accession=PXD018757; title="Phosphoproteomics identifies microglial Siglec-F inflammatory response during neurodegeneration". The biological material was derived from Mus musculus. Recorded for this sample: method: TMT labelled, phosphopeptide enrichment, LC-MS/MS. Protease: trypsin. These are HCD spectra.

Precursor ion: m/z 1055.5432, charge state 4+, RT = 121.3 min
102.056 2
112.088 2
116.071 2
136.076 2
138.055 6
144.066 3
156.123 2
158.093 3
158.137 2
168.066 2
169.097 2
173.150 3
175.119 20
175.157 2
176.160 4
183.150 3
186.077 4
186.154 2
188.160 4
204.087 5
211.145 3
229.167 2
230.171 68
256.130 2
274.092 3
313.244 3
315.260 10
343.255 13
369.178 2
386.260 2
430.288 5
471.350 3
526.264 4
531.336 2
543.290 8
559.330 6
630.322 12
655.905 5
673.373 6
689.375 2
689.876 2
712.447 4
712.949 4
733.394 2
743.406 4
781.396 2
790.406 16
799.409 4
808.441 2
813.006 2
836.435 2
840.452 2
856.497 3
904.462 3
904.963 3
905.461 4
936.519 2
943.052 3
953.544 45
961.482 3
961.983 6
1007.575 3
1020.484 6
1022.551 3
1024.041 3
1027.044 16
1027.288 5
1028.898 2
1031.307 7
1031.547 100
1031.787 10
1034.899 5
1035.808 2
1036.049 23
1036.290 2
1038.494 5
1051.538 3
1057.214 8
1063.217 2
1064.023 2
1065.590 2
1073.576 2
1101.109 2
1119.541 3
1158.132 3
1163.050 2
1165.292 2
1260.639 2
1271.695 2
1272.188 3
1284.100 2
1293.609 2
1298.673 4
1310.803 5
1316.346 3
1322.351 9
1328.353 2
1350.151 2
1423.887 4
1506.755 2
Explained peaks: {"175.119": "y1 +R", "543.290": "y5", "630.322": "y6 +S", "743.406": "y7 +I", "856.497": "y8 +L", "953.544": "y9 +P", "1310.803": "y10 +K[TMT6plex]", "655.905": "y10 2+", "1423.887": "y11 +L", "712.447": "y11 2+", "943.052": "y16 2+", "1007.575": "y17 2+ +E", "1271.695": "y22 2+", "343.255": "b1 +[TMT6plex]-I", "430.288": "b2 +S", "559.330": "b3 +E", "673.373": "b4 +N", "836.435": "b5 +Y", "158.093": "y1-NH3", "526.264": "y5-NH3", "936.519": "y9-NH3", "905.461": "b6-H3PO4", "1020.484": "b7-H3PO4", "689.375": "b8-H3PO4 2+", "790.406": "b10-H3PO4 2+", "904.462": "b12-H3PO4 2+", "961.482": "b13-H3PO4 2+", "315.260": "a1", "531.336": "a3", "808.441": "a5", "256.130": "int(SPA)", "369.178": "int(PAAE)", "102.056": "imm E", "112.088": "imm R-NH3", "136.076": "imm Y", "230.171": "tag ion", "689.876": "b8-H3PO4 2+ 13C", "712.949": "y11 2+ 13C", "904.963": "b12-H3PO4 2+ 13C", "961.983": "b13-H3PO4 2+ 13C", "1272.188": "y22 2+ 13C"}
Hits:
#1 [TMT6plex]-ISENYS[Phospho]DK[TMT6plex]SDVENADESSSSILK[TMT6plex]PLISPAAER: tentative
#2 [TMT6plex]-ISENYSDK[TMT6plex]S[Phospho]DVENADESSSSILK[TMT6plex]PLISPAAER: tentative
Protein match: Electrogenic sodium bicarbonate cotransporter 1 (Slc4a4, O88343)
Protein positions: 60-91
Protein's organism: Mus musculus